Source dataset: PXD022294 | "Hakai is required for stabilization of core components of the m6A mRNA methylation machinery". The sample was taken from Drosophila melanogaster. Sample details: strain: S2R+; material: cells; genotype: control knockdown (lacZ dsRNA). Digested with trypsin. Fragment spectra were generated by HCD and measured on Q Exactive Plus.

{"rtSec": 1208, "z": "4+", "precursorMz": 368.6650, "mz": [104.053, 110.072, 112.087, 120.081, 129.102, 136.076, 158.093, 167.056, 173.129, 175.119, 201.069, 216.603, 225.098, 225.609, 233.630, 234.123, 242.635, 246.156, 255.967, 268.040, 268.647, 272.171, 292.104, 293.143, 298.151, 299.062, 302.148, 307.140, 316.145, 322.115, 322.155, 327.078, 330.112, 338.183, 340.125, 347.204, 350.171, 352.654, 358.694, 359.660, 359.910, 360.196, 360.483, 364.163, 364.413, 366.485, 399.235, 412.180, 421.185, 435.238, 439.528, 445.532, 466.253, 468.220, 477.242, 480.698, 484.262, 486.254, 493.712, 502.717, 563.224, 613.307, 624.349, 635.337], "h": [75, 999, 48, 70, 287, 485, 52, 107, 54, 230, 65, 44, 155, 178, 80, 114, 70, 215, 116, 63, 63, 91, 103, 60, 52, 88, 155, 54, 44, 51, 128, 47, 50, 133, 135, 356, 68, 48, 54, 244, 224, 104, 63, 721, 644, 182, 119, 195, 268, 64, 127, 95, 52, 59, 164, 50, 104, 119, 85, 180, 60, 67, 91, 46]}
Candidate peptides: {"HSDKYC[Nethylmaleimide]EHTAR": 0.99}
Modified residues: N-ethylmaleimide on C6
Calculated mass: 1470.6310 Da
Mass error: -0.1 ppm
Share of listed intensity explained: 62%
Backbone bonds with an ion: 10 of 10
Protein: Nuclear pore complex protein Nup205 (Nup205, Q8IQV9)
Position in protein: 1092-1102
Neutral mass: 1470.631 Da
Order not shown by the fragments: none
Annotated peaks:
immonium H	110.072
immonium R-NH3	112.087
immonium Y	136.076
y1-NH3	158.093
y1	175.119
b2	225.098
b4-H2O²⁺	225.609
y4-H2O²⁺	233.630
y4-NH3²⁺	234.123
y4²⁺	242.635
y2	246.156
y5-H2O²⁺	298.151
b5-H2O²⁺	307.140
b5²⁺	316.145
b3-H2O	322.115
b3	340.125
y3	347.204
prec-H2O⁴⁺	364.163
prec-H2O⁴⁺ 13C	364.413
y6-H2O²⁺	412.180
y6²⁺	421.185
y10³⁺	445.532
y4-H2O	466.253
b4	468.220
y4	484.262
y7-H2O²⁺	493.712
y7²⁺	502.717
b8²⁺	563.224
y5	613.307